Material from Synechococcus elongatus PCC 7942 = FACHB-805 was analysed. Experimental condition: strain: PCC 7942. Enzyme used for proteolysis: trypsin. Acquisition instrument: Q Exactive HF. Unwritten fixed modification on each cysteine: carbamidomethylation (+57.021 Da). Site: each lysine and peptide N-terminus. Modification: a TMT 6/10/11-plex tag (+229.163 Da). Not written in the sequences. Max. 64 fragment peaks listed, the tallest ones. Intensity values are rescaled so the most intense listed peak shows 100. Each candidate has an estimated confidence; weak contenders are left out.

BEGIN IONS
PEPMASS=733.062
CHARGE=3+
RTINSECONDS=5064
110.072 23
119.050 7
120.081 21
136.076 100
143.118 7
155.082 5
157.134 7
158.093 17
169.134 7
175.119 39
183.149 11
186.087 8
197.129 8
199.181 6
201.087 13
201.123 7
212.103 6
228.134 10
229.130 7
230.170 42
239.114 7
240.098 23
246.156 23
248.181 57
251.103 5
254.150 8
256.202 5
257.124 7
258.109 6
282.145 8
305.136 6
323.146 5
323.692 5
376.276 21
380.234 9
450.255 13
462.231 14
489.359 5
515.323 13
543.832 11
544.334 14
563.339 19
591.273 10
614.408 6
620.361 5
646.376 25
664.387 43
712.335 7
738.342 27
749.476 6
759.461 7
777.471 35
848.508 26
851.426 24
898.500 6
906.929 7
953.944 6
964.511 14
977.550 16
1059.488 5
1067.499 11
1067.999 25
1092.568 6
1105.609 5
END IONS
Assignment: GYLTLAEQQLLFESEAR
ID confidence: secure
PTMs: only the fixed ones
Intensity explained: 61%
Cleavages seen: 14 of 16
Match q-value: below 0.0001
Protein: Cell division protein Ftn2 (Synpcc7942_1943, Q93AK0)
Protein's organism: Synechococcus elongatus
Precursor neutral mass: 2196.164 Da
Residues the ladder does not order: G1-Y2, S14-E15
Peak assignments:
- 175.119: y1
- 246.156: y2
- 462.231: y4
- 591.273: y5
- 738.342: y6
- 851.426: y7
- 964.511: y8
- 1092.568: y9
- 450.255: b2
- 563.339: b3
- 664.387: b4
- 777.471: b5
- 848.508: b6
- 977.550: b7
- 1105.609: b8
- 158.093: y1-NH3
- 229.130: y2-NH3
- 646.376: b4-H2O
- 759.461: b5-H2O
- 749.476: a5
- 201.087: int. AE
- 240.098: int. EQ-H2O
- 257.124: int. QQ
- 258.109: int. EQ
- 120.081: Imm-F
- 136.076: Imm-Y
- 230.170: whole tag